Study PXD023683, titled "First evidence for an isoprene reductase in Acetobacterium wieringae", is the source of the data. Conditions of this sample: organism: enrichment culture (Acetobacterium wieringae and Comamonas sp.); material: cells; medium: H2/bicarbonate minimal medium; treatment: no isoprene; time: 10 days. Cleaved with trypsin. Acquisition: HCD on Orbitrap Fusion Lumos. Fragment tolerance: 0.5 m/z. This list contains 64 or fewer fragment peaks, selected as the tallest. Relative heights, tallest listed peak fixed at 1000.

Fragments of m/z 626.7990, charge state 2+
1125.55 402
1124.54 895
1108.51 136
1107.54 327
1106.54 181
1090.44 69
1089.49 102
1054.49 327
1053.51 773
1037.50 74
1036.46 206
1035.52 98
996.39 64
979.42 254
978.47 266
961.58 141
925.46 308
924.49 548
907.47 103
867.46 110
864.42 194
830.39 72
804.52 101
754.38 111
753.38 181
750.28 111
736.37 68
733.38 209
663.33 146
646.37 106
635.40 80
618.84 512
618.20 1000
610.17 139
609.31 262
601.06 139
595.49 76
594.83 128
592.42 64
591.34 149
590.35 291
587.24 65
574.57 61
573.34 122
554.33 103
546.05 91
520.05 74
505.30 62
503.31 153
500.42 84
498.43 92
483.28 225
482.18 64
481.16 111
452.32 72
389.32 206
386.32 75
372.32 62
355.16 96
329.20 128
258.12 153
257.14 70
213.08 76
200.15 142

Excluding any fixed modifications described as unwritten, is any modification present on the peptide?
None.

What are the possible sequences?
KAEGNYSNNQK 99%

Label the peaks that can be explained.
200.15: b2 | 257.14: y2-H2O | 258.12: y2-NH3 | 329.20: b3 | 372.32: y3-NH3 | 386.32: b4 | 389.32: y3 | 483.28: b5-NH3 | 500.42: b5 | 503.31: y4 | 573.34: y5-NH3 | 590.35: y5 | 591.34: y5 M+1 | 618.20: parent-H2O^2 | 635.40: a6 | 646.37: b6-NH3 | 663.33: b6 | 733.38: b7-NH3 | 736.37: y6-NH3 | 750.28: b7 | 753.38: y6 | 754.38: y6 M+1 | 864.42: b8 | 867.46: y7 | 907.47: y8-NH3 | 924.49: y8 | 925.46: y8 M+1 | 978.47: b9 | 1035.52: y9-H2O | 1036.46: y9-NH3 | 1037.50: y9-NH3 M+1 | 1053.51: y9 | 1054.49: y9 M+1 | 1089.49: b10-NH3 | 1090.44: b10-NH3 M+1 | 1106.54: b10 | 1107.54: y10-NH3 | 1108.51: y10-NH3 M+1 | 1124.54: y10 | 1125.55: y10 M+1

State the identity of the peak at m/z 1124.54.
m/z 1124.54 is due to y10, that is, the last 10 residues (AEGNYSNNQK), charge 1+.

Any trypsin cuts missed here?
missed=1; after K1.

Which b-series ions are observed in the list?
b2, b3, b4, b5, b6, b7, b8, b9 and b10.